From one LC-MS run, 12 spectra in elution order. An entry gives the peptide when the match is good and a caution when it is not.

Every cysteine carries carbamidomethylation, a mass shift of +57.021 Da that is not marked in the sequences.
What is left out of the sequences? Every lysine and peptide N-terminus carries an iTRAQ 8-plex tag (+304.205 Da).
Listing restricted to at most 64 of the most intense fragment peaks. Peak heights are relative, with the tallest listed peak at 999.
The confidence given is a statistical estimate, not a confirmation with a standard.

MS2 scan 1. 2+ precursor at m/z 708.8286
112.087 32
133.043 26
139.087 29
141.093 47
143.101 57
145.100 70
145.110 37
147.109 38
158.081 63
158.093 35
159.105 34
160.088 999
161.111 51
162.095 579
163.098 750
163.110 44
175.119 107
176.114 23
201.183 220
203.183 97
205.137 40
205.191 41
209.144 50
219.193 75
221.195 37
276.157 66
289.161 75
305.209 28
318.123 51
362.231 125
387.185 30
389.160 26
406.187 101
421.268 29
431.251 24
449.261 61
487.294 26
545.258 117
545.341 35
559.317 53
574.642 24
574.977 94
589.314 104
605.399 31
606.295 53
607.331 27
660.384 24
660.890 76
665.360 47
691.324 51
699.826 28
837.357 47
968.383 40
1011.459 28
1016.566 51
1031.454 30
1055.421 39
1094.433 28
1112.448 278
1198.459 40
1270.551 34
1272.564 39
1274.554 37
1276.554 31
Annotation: y1 +R (175.119) | y3 +AC (406.187) | y8 (837.357) | y9 +M (968.383) | y10 +S (1055.421) | b1 +G (362.231) | b2 +S (449.261) | b8 (1011.459) | y1-NH3 (158.093) | y2-NH3 (318.123) | y3-NH3 (389.160) | b2-H2O (431.251) | a2 (421.268) | precursor-H2O^2 (699.826) | imm R-NH3 (112.087) | imm C(cam) (133.043) | cleaved tag (305.209)
Peptide: GSMGTSGEACR (confidence 0.90)

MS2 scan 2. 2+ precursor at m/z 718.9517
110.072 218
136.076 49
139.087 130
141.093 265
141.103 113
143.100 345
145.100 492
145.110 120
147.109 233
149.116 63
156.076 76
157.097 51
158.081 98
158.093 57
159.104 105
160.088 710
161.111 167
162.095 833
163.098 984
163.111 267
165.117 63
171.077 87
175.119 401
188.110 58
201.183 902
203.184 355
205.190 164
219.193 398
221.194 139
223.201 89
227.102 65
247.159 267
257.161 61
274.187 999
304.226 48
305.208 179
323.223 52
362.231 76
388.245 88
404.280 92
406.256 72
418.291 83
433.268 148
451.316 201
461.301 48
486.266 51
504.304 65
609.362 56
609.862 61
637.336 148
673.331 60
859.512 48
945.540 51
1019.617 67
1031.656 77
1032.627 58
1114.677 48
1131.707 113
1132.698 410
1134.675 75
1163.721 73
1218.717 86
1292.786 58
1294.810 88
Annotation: y1 +R (175.119) | y2 +V (274.187) | y4 +PD (486.266) | y6 +IK (1031.656) | b1 +T (406.256) | b5 (1163.721) | y1-NH3 (158.093) | y2-NH3 (257.161)
Peptide: TIKPDVR (confidence 0.90)

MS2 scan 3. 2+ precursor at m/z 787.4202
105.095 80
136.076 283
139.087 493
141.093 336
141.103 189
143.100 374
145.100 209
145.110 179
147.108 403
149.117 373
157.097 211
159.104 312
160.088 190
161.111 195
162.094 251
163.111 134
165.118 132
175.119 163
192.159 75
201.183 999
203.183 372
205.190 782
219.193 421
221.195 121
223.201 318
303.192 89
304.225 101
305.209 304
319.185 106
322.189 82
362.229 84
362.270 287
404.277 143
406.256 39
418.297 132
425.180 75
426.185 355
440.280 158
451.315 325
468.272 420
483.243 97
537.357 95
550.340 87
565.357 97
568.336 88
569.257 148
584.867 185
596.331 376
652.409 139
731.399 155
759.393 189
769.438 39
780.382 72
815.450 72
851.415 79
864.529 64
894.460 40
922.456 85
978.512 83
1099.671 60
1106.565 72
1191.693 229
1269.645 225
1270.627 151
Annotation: y1 +K (451.315) | y2 +N (565.357) | y4 +YS (815.450) | y5 +Y (978.512) | y6 +Q (1106.565) | b1 +Y (468.272) | b2 +Q (596.331) | b3 +Y (759.393) | b4 +Y (922.456) | a1 (440.280) | a2 (568.336) | a3 (731.399) | a4 (894.460) | imm Y (136.076) | cleaved tag (305.209)
Peptide: YQYYSNK (confidence 0.99)

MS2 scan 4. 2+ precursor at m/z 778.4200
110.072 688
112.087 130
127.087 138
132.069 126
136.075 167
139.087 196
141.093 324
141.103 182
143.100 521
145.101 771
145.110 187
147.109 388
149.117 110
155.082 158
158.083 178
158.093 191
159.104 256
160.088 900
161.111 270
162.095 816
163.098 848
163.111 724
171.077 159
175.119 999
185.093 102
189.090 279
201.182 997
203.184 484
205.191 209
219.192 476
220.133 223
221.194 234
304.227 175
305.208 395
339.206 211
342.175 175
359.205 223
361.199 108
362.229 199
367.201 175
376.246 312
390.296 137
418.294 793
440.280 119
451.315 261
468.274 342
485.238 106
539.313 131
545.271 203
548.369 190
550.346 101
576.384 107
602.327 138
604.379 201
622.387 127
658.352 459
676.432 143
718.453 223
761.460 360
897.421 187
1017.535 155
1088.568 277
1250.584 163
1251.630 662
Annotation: y1 +R (175.119) | y3 +PS (359.205) | y6 +SGV (602.327) | y10 (1017.535) | y11 +A (1088.568) | b1 +Y (468.274) | b2 +A (539.313) | y1-NH3 (158.093) | y3-NH3 (342.175) | a1 (440.280) | imm R-NH3 (112.087) | imm Y (136.075)
Peptide: YASQSISGVPSR (confidence 0.90)

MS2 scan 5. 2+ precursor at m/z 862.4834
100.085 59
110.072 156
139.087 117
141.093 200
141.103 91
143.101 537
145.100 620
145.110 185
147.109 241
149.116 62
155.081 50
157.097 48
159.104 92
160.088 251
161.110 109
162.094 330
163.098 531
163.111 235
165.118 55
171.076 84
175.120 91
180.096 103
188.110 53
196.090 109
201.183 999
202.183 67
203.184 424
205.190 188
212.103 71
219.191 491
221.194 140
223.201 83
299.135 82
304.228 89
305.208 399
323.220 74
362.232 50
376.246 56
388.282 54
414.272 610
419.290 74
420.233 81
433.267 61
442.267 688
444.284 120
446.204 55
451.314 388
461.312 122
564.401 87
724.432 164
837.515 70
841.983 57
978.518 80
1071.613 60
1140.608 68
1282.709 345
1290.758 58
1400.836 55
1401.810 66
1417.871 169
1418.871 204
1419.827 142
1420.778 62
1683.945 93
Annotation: y1 +K (451.314) | y2 +L (564.401) | y3 +C (724.432) | y4 +I (837.515) | y6 +SF (1071.613) | y8 +PN (1282.709) | b1 +H (442.267) | a1 (414.272) | int(PNS) (299.135) | int(PNSF) (446.204) | imm H (110.072)
Peptide: HPNSFICLK (confidence 0.90)

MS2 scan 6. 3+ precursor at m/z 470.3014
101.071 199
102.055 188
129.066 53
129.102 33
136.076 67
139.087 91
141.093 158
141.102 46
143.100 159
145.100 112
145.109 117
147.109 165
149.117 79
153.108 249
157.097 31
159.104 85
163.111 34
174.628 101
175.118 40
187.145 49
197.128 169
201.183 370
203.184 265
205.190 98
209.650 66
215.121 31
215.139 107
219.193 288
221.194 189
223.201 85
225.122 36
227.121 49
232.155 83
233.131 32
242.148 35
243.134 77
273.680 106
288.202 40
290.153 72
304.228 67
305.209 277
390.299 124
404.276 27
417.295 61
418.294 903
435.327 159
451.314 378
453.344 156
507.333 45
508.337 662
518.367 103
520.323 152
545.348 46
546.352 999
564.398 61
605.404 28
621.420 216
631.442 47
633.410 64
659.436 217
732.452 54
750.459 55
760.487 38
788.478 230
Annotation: y1 +K (451.314) | y2 +G (508.337) | y3 +L (621.420) | y4 +E (750.459) | b1 +L (418.294) | b2 +Q (546.352) | b3 +I (659.436) | b4 +E (788.478) | y4-H2O (732.452) | a1 (390.299) | a3 (631.442) | a4 (760.487) | int(IE-CO) (215.139) | int(IE-H2O) (225.122) | int(QI) (242.148) | int(IE) (243.134) | imm Q (101.071) | imm E (102.055) | cleaved tag (305.209)
Peptide: LQIELGK (confidence 0.50) or LQIEIGK (confidence 0.50)
Leucine and isoleucine cannot be told apart here.

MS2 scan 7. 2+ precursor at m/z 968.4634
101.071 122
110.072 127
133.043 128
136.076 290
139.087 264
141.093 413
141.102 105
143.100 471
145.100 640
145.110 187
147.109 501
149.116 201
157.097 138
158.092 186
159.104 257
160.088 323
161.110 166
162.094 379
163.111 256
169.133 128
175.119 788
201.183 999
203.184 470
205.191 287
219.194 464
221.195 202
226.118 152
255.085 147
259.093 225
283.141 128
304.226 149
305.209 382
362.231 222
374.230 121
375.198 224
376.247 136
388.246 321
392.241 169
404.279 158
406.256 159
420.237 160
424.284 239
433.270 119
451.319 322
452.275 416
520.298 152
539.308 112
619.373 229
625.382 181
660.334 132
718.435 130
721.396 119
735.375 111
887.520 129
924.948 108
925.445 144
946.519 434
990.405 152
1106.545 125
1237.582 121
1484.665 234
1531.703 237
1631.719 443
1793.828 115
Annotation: y1 +R (175.119) | y6 (721.396) | y8 +PQ (946.519) | y9 +C (1106.545) | y10 +M (1237.582) | y12 +SC (1484.665) | b1 +F (452.275) | b2 +S (539.308) | b5 +CMC (990.405) | y1-NH3 (158.092) | a1 (424.284) | int(PQG) (283.141) | imm Q (101.071) | imm C(cam) (133.043) | imm Y (136.076)
Peptide: FSCMCPQGYQVVR (confidence 0.99)

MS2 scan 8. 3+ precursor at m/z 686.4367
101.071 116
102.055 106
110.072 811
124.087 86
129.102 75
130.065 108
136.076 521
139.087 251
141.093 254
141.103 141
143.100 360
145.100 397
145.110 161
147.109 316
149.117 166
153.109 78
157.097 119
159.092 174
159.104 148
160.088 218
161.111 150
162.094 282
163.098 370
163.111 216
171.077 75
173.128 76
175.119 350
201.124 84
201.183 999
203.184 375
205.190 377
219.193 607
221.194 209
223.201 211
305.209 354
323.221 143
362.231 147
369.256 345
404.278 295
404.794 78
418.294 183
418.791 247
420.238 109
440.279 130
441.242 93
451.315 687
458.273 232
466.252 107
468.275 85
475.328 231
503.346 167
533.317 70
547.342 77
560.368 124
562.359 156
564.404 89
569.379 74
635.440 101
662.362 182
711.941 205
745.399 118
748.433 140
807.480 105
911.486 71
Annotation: y1 +K (451.315) | y2 +I (564.404) | y3 +A (635.440) | y5 +GD (807.480) | b1^2 +K (369.256) | b2^2 +V (418.791) | b3^2 +L (475.328) | b5^2 +TS (569.379) | b8^2 +LGD (711.941) | b5-H2O^2 (560.368) | cleaved tag (305.209)
Peptide: KVLTSLGDAIK (confidence 0.99)

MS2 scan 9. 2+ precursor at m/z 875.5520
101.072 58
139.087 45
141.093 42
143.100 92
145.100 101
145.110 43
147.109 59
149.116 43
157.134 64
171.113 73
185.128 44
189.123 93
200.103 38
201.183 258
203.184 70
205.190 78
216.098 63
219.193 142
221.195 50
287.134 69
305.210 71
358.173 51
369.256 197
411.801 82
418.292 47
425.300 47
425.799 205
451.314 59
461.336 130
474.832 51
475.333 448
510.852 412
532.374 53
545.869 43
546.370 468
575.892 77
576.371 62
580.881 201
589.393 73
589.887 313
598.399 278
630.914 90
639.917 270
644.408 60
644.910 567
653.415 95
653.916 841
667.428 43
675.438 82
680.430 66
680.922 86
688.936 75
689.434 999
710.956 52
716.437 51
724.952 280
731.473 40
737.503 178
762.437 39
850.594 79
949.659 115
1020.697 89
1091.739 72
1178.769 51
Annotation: y2 +GL (189.123) | b1 +K (737.503) | b2 +L (850.594) | b3 +V (949.659) | b4 +A (1020.697) | b5 +A (1091.739) | b6 +S (1178.769) | b6^2 (589.887) | b7^2 +Q (653.916) | b8^2 +A (689.434) | b9^2 +A (724.952) | y2-H2O (171.113) | b6-H2O^2 (580.881) | b7-H2O^2 (644.910) | b8-H2O^2 (680.430) | b8-NH3^2 (680.922) | b9-NH3^2 (716.437) | int(AL-CO) (157.134) | int(AL) (185.128) | int(QA) (200.103) | int(SQ) (216.098) | int(ASQ) (287.134) | int(AASQ) (358.173) | imm Q (101.072) | cleaved tag (305.210)
Peptide: KLVAASQAALGL (confidence 0.99)

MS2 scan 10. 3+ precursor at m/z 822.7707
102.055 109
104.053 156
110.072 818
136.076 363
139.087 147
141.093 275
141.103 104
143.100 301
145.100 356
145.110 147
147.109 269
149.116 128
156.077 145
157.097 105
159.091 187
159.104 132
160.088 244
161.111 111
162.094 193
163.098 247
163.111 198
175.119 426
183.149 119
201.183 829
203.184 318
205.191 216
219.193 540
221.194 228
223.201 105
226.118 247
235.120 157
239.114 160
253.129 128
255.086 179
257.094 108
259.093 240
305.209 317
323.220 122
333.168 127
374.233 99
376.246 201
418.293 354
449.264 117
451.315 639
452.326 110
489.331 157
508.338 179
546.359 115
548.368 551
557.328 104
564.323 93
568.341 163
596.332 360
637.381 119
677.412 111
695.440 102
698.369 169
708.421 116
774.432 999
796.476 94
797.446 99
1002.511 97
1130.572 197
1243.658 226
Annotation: y1 +K (451.315) | y2 +P (548.368) | y3 +F (695.440) | y4 +T (796.476) | b2 +SG (449.264) | b3 +F (596.332) | a3 (568.341) | imm M (104.053) | imm H (110.072) | cleaved tag (305.209)
Peptide: SGFPQVSMFFTHTFPK (confidence 0.90)

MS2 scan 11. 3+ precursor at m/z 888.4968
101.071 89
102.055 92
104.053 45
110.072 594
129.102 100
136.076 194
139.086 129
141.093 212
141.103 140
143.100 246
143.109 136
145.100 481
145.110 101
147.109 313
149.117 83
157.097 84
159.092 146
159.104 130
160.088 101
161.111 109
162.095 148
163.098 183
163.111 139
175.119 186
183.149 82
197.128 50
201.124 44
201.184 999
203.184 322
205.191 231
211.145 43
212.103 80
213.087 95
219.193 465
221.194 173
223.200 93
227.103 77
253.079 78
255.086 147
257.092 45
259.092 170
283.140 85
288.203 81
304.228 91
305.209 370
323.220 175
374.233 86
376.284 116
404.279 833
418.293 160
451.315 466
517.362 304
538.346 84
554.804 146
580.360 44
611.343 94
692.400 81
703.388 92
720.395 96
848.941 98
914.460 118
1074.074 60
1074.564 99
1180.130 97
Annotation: y1 +K (451.315) | b1 +V (404.279) | b2 +L (517.362) | b9^2 (703.388) | a1 (376.284) | imm Q (101.071) | imm E (102.055) | cleaved tag (305.209)
Peptide: VLPFFERPDFQLFTGNK (confidence 0.90)

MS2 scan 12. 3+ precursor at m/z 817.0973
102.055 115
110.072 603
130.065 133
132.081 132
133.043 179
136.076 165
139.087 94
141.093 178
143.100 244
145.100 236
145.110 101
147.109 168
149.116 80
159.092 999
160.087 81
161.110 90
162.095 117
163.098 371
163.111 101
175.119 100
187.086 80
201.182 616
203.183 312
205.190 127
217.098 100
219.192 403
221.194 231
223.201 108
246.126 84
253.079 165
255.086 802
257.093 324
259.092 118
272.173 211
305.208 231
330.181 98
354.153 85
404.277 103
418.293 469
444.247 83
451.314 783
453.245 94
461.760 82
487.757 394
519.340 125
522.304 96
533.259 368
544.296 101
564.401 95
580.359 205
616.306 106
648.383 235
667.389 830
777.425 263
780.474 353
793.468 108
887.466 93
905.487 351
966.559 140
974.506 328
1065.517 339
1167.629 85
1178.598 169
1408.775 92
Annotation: y1 +K (451.314) | y2 +E (580.359) | y3 +S (667.389) | y4 +L (780.474) | y5 +W (966.559) | b1 +L (418.293) | b2 +T (519.340) | b3 +E (648.383) | b4 +E (777.425) | b5 +Q (905.487) | b6 +C (1065.517) | b7 +L (1178.598) | b5-H2O (887.466) | imm E (102.055) | imm C(cam) (133.043) | imm W (159.092)
Peptide: LTEEQCLFSAWLSEK (confidence 0.99)

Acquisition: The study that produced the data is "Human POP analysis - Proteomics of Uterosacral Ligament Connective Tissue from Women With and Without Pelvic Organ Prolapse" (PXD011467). Species sampled: Homo sapiens. Recorded for this sample: material: uterosacral ligament connective tissue. The protease used was trypsin. MS used: Q Exactive.